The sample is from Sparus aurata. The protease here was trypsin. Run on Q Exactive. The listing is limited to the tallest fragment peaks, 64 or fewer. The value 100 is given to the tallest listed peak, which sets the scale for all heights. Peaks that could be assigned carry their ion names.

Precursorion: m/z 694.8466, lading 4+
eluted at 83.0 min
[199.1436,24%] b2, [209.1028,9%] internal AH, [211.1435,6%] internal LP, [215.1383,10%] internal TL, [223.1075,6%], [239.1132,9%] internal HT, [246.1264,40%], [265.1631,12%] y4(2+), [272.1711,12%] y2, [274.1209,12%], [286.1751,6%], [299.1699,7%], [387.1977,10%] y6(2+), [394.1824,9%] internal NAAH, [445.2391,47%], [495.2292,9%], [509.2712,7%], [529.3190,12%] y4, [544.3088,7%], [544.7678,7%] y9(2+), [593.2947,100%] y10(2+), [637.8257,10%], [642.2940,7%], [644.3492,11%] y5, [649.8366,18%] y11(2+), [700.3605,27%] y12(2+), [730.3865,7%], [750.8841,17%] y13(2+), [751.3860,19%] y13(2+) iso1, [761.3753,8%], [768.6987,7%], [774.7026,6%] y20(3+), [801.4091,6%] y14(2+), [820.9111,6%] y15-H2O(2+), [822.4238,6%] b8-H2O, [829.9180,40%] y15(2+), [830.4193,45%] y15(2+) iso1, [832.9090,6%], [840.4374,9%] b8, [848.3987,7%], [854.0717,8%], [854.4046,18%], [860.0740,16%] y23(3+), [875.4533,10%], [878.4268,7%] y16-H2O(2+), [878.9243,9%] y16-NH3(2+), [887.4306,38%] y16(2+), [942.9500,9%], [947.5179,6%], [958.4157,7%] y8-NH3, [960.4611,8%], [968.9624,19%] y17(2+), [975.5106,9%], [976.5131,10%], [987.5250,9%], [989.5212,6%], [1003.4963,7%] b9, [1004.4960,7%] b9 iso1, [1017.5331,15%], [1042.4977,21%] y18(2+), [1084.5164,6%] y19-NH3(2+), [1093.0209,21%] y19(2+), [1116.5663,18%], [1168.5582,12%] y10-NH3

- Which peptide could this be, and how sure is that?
  VVNAAHTFYN(+0.98)GTTTLPISDEDRTPR, 0.98

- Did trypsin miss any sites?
  Number missed: 1, directly after R22.

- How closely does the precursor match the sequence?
  That is an error of +3.9 ppm, since the calculated m/z is 694.8439.

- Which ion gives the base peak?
  At m/z 593.2947: y10(2+), corresponding to the last 10 residues (PISDEDRTPR), charge 2+.